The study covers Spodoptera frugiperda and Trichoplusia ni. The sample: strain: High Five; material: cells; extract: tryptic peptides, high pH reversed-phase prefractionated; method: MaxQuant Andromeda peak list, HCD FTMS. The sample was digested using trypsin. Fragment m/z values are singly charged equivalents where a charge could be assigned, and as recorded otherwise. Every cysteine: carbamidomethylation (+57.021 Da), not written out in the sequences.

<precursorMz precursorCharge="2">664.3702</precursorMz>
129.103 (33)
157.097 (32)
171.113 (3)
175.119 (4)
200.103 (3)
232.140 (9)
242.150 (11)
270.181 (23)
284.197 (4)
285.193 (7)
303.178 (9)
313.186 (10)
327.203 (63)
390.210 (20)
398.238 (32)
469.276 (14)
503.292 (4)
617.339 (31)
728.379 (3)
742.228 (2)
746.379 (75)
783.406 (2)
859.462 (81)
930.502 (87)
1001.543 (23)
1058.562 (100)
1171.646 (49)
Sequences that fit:
* (carb)-ILGAALENLSAGR (strong)
PTMs: carbamylation on the N-terminus
Elemental formula: C56H98N18O19
Precursor mass error: +0.2 ppm
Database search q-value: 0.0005
Residues whose order the peaks leave open: none
Peaks accounted for: {"129.103": "a1", "157.097": "b1", "171.113": "int(LG)", "175.119": "y1", "200.103": "int(GAA)", "232.140": "y2", "242.150": "int(LGA)", "270.181": "b2", "303.178": "y3", "313.186": "int(LGAA)", "327.203": "b3", "390.210": "y4", "398.238": "b4", "469.276": "b5", "503.292": "y5", "617.339": "y6", "746.379": "y7", "859.462": "y8", "930.502": "y9", "1001.543": "y10", "1058.562": "y11", "1171.646": "y12"}